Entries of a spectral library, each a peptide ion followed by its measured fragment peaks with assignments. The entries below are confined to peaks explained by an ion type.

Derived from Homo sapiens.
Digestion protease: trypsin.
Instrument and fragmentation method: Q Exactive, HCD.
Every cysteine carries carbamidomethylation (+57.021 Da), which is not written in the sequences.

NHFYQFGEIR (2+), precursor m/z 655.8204
- 101.07 | 6.5 Imm-Q
- 102.06 | 4.7 Imm-E
- 110.07 | 51.3 Imm-H
- 120.08 | 18.0 Imm-F
- 136.08 | 26.7 Imm-Y
- 158.09 | 5.0 y1-NH3+
- 175.12 | 50.9 y1+
- 187.07 | 19.1 int. GE
- 235.08 | 97.6 b2-NH3+
- 252.11 | 100.0 b2+
- 288.21 | 24.6 y2+
- 382.15 | 7.6 b3-NH3+
- 399.18 | 20.8 b3+
- 419.20 | 5.5 b6++
- 598.80 | 5.9 y9++
- 621.34 | 14.8 y5+
- 732.37 | 7.8 y6-NH3+
- 749.39 | 15.9 y6+
- 912.46 | 51.0 y7+
- 1059.53 | 39.1 y8+
Certainty: very high

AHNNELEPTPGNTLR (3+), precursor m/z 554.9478
- 155.08 | 3.8 int. PG
- 175.12 | 31.2 y1+
- 209.10 | 22.4 b2+
- 252.11 | 6.0 int. HN
- 329.19 | 32.4 y6++
- 358.14 | 6.9 int. NNE
- 420.17 | 6.6 b4-NH3+
- 560.32 | 23.6 y5+
- 566.24 | 27.3 b5+
- 657.37 | 100.0 y6+
- 679.32 | 11.5 b6+
- 808.36 | 8.9 b7+
- 855.47 | 10.8 y8+
Certainty: very high

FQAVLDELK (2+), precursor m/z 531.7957
- 84.05 | 2.1 Imm-E-H2O
- 84.08 | 4.4 Imm-K-NH3
- 86.10 | 10.7 Imm-L/I
- 120.08 | 100.0 Imm-F
- 129.10 | 6.2 y1-H2O+
- 130.09 | 4.0 y1-NH3+
- 143.12 | 2.6 int. AV-CO
- 147.11 | 8.0 y1+
- 171.11 | 4.7 int. AV
- 229.12 | 4.4 int. LD
- 245.08 | 3.6 int. DE
- 248.14 | 1.2 a2+
- 259.11 | 7.7 b2-NH3+
- 260.20 | 8.3 y2+
- 276.13 | 13.4 b2+
- 328.19 | 1.9 int. VLD
- 347.17 | 4.2 b3+
- 358.16 | 7.3 int. LDE
- 371.23 | 4.5 y3-H2O+
- 389.24 | 2.7 y3+
- 399.22 | 2.1 int. AVLD
- 449.26 | 1.9 y8-H2O++
- 457.23 | 1.5 int. VLDE
- 504.27 | 4.9 y4+
- 617.35 | 5.9 y5+
- 716.42 | 3.7 y6+
- 787.46 | 11.8 y7+
- 898.49 | 2.7 y8-NH3+
Certainty: very high